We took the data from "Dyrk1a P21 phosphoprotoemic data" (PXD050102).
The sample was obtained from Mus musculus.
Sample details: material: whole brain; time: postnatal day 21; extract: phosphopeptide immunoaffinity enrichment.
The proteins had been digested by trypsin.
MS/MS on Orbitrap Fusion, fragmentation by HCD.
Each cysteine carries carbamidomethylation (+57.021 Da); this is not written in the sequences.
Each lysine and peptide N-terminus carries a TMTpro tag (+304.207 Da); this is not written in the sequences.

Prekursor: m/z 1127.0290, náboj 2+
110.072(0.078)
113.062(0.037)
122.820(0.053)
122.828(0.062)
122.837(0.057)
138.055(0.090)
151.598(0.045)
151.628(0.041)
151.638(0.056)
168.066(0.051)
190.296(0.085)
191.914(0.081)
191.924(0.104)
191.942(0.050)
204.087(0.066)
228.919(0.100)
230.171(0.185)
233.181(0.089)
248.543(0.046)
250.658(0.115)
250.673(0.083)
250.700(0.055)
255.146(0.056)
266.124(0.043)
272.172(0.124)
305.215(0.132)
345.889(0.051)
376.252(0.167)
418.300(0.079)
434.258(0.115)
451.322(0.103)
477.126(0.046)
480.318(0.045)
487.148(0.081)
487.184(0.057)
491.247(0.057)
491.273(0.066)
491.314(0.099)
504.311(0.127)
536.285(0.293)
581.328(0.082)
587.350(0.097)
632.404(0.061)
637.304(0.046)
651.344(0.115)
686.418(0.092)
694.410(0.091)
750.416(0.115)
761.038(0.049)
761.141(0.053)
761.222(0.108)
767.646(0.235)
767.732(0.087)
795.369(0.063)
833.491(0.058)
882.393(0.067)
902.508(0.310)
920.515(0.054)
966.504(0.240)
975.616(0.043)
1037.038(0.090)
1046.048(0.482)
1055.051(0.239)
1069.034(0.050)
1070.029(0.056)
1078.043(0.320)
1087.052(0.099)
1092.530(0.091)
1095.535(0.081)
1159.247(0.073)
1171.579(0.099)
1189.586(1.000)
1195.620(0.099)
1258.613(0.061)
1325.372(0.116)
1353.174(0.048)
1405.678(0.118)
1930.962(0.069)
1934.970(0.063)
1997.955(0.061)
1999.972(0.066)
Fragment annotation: 255.146 y2-17; 272.172 y2; 305.215 whole tag; 376.252 b1; 504.311 b2; 536.285 y4; 587.350 b3-64; 651.344 b3; 686.418 b4-64; 750.416 b4; 795.369 y7; 833.491 b5-64; 882.393 y8; 966.504 b6-98; 1078.043 prec-98^2; 1092.530 y10; 1171.579 y11-18; 1189.586 y11; 1258.613 y12-98; 1405.678 y13-98
Candidates, best first:
1. AQM[Oxidation]VFS[Phospho]PPLSGSDTYPR (confidence 0.99)
PTMs: oxidation on M3 and phosphorylation on S6
Molecular formula: C90[13C]7H151N22[15N]2O33PS
Monoisotopic mass: 2252.0509 Da
Backbone bonds with an ion: 10 of 16
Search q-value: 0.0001
Protein's organism: Mus musculus